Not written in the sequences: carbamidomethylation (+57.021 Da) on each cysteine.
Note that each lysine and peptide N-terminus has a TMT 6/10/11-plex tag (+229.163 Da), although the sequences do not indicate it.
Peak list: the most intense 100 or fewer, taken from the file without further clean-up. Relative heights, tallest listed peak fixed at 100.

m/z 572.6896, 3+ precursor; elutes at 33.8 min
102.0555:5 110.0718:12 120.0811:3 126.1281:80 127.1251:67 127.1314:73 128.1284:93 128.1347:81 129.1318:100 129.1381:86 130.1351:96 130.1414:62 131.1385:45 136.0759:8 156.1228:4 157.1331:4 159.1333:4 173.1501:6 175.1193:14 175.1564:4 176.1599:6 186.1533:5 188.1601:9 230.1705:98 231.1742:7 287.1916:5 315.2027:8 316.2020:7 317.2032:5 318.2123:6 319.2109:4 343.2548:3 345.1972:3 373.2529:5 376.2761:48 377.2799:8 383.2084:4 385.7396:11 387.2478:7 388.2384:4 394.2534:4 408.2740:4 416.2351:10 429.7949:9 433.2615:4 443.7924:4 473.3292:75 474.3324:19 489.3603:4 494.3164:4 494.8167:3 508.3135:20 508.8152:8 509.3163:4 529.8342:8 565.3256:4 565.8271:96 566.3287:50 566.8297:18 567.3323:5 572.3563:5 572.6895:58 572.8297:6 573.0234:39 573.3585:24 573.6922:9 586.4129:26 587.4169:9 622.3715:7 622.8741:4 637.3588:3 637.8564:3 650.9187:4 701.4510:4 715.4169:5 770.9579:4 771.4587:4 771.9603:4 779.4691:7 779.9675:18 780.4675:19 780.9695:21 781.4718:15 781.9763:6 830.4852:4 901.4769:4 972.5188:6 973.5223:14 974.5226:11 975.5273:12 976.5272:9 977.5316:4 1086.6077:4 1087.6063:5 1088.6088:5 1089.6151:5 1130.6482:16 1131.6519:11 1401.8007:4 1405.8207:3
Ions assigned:
y1 +K: 376.2761
y2 +P: 473.3292
y3 +I: 586.4129
y5 +ED: 830.4852
y7^2 +KI: 650.9187
b1 +G: 287.1916
b2 +E: 416.2351
b3^2 +K: 387.2478
b4^2 +I: 443.7924
b5^2 +E: 508.3135
b6 +D: 1130.6482
b6^2: 565.8271
b7^2 +I: 622.3715
a2: 388.2384
precursor^3: 572.6895
KIED internal: 715.4169
immonium E: 102.0555
intact tag: 230.1705
reporter: 126.1281
reporter: 127.1251
reporter: 127.1314
reporter: 128.1284
reporter: 128.1347
reporter: 129.1318
reporter: 129.1381
reporter: 130.1351
reporter: 130.1414
reporter: 131.1385
intact tag+i: 231.1742
y1+i: 377.2799
y2+i: 474.3324
b5^2+i: 508.8152
b5^2+2i: 509.3163
b6^2+i: 566.3287
b6^2+2i: 566.8297
b6^2+3i: 567.3323
precursor^3+i: 573.0234
precursor^3+2i: 573.3585
precursor^3+3i: 573.6922
y3+i: 587.4169
b7^2+i: 622.8741
b6+i: 1131.6519
Suggested sequence: GEKIEDIPK [0.99]
PTMs: only the fixed ones
Calculated monoisotopic mass: 1715.0438 Da
Mass error: +1.9 ppm
Bond coverage: 8 of 8
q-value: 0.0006
Protein: Coiled-coil domain-containing protein 25 (Ccdc25, Q78PG9)
Residues: 57-65
Organism: Mus musculus
Residues whose order the peaks leave open: none

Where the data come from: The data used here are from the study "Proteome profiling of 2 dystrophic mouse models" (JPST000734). Species: Mus musculus. Experimental condition: strain: C57BL/6 background; material: tibialis anterior muscle; health: mixed: healthy and Duchenne muscular dystrophy models; time: 16 weeks of age; multiplexed genotypes: wild type, mdx, mdx52 (3 mice each); fraction: IEF fraction 60. The sample was digested using trypsin. Fragment spectra were generated by HCD and measured on Q Exactive.